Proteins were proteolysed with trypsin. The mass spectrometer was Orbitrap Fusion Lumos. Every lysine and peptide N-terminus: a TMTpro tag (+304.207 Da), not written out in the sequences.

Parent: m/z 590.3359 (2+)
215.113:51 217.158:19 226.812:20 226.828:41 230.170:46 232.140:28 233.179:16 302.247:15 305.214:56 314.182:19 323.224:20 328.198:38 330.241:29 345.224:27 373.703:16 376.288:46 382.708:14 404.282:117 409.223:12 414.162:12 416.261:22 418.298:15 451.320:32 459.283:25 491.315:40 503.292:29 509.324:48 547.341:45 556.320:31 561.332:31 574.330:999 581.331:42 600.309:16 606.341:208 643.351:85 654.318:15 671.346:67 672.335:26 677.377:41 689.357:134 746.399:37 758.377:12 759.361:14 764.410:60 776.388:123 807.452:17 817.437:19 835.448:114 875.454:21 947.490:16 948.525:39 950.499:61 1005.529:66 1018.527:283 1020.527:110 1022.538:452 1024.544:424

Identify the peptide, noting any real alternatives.
VSN(+0.98)ASALGR
Confidence: 99%

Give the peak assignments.
232.140 → y2
345.224 → y3
416.261 → y4
503.292 → y5
574.330 → y6
689.357 → y7
776.388 → y8
404.282 → b1
491.315 → b2
606.341 → b3
677.377 → b4
764.410 → b5
835.448 → b6
948.525 → b7
215.113 → y2-NH3
328.198 → y3-NH3
556.320 → y6-H2O
671.346 → y7-H2O
672.335 → y7-NH3
758.377 → y8-H2O
759.361 → y8-NH3
746.399 → b5-H2O
817.437 → b6-H2O
376.288 → a1
807.452 → a6
581.331 → parent-H2O++
305.214 → whole tag

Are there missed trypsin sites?
None.

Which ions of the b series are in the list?
b1, b2, b3, b4, b5, b6 and b7.

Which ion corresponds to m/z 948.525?
At m/z 948.525 the ion is b7, which denotes the first 7 residues (VSNASAL), charge 1+.

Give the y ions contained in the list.
y2, y3, y4, y5, y6, y7 and y8.